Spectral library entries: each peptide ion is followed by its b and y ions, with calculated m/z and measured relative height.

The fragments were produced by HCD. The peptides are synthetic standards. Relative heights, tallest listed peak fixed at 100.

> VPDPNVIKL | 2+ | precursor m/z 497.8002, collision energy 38
132.1019 / 12 y1
197.1284 / 9 b2
260.1969 / 66 y2
342.2262 / 26 y6^2
373.2809 / 19 y3
448.2660 / 17 y8^2
472.3493 / 10 y4
523.2511 / 93 b5
586.3923 / 12 y5
622.3195 / 21 b6
683.4450 / 100 y6
735.4036 / 4 b7
798.4720 / 20 y7
895.5247 / 13 y8

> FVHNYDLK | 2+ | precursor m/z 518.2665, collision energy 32
147.1128 / 48 y1
247.1441 / 10 b2
260.1969 / 100 y2
375.2238 / 4 y3
384.2030 / 21 b3
388.6718 / 2 b6^2
395.1981 / 69 y6^2
444.7323 / 15 y7^2
498.2459 / 7 b4
538.2871 / 12 y4
652.3301 / 28 y5
661.3093 / 8 b5
776.3362 / 35 b6
789.3890 / 54 y6
888.4574 / 6 y7
889.4203 / 4 b7

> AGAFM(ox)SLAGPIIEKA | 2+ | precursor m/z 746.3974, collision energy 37
129.0659 / 33 b2
200.1030 / 100 b3
218.1499 / 95 y2
347.1925 / 38 y3
460.2766 / 54 y4
581.2388 / 9 b6
670.4134 / 30 y6
727.4349 / 57 y7
798.4720 / 60 y8
822.3815 / 13 b9
911.5560 / 25 y9
998.5881 / 55 y10
1145.6023 / 14 b12

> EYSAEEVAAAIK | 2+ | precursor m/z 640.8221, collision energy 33
147.1128 / 30 y1
260.1969 / 30 y2
293.1132 / 29 b2
331.2340 / 45 y3
380.1452 / 9 b3
402.2711 / 47 y4
451.1823 / 2 b4
473.3082 / 76 y5
572.3766 / 61 y6
580.2249 / 1 b5
701.4192 / 92 y7
830.4618 / 92 y8
901.4989 / 51 y9
988.5309 / 100 y10
1151.5942 / 2 y11

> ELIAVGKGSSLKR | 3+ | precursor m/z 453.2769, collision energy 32
175.1190 / 15 y1
243.1339 / 22 b2
303.2139 / 3 y2
324.1954 / 4 y6^2
356.2180 / 3 b3
388.2429 / 14 y7^2
416.2980 / 2 y3
416.7536 / 84 y8^2
466.2878 / 58 y9^2
501.8064 / 100 y10^2
503.3300 / 4 y4
558.3484 / 36 y11^2
590.3621 / 4 y5
614.8904 / 2 y12^2
647.3835 / 32 y6
775.4785 / 3 y7
832.4999 / 15 y8
931.5684 / 2 y9

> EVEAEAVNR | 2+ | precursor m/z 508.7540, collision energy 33
175.1190 / 12 y1
229.1183 / 19 b2
289.1619 / 26 y2
358.1609 / 5 b3
388.2303 / 29 y3
429.1980 / 1 b4
459.2674 / 75 y4
588.3100 / 65 y5
659.3471 / 81 y6
788.3897 / 100 y7
887.4581 / 2 y8

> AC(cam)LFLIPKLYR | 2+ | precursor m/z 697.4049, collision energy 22
175.1190 / 5 y1
232.0750 / 29 b2
338.1823 / 3 y2
345.1591 / 30 b3
451.2664 / 2 y3
451.7947 / 2 y7^2
492.2275 / 17 b4
525.3289 / 14 y8^2
579.3613 / 1 y4
581.8710 / 27 y9^2
605.3116 / 34 b5
661.8863 / 12 y10^2
676.4141 / 100 y5
718.3956 / 31 b6
789.4981 / 35 y6
902.5822 / 29 y7
1049.6506 / 25 y8
1056.6274 / 2 b9
1162.7346 / 14 y9
1219.6908 / 2 b10

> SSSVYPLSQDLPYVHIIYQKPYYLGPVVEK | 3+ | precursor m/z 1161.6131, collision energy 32
175.0713 / 18 b2
262.1034 / 29 b3
276.1554 / 12 y2
361.1718 / 47 b4
375.2238 / 12 y3
524.2351 / 18 b5
571.3450 / 24 y5
628.3665 / 59 y6
741.4505 / 24 y7
904.5139 / 18 y8
974.0406 / 12 y16^2
1153.6328 / 76 y19^2
1164.6299 / 94 y10
1210.1748 / 24 y20^2
1267.6884 / 18 y21^2
1292.7249 / 24 y11
1331.7177 / 12 y22^2
1375.2336 / 29 y23^2
1420.7834 / 12 y12
1480.3020 / 100 y25^2
1561.8337 / 18 y26^2
1583.8468 / 18 y13
1810.0149 / 12 y15
1947.0739 / 6 y16

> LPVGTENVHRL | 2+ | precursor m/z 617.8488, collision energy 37
132.1019 / 3 y1
211.1441 / 22 b2
288.2030 / 8 y2
310.2125 / 2 b3
367.2340 / 2 b4
425.2619 / 14 y3
463.2462 / 5 y8^2
512.7803 / 6 y9^2
524.3303 / 4 y4
552.3015 / 5 b10^2
561.3067 / 21 y10^2
638.3733 / 13 y5
767.4158 / 13 y6
868.4636 / 13 y7
925.4850 / 100 y8
1024.5535 / 56 y9
1121.6062 / 12 y10

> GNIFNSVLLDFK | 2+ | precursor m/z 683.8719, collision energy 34
147.1128 / 18 y1
172.0717 / 100 b2
285.1557 / 26 b3
294.1812 / 57 y2
409.2082 / 34 y3
522.2922 / 28 y4
635.3763 / 36 y5
734.4447 / 14 y6
821.4767 / 21 y7
845.4516 / 7 b8
935.5197 / 37 y8
1082.5880 / 35 y9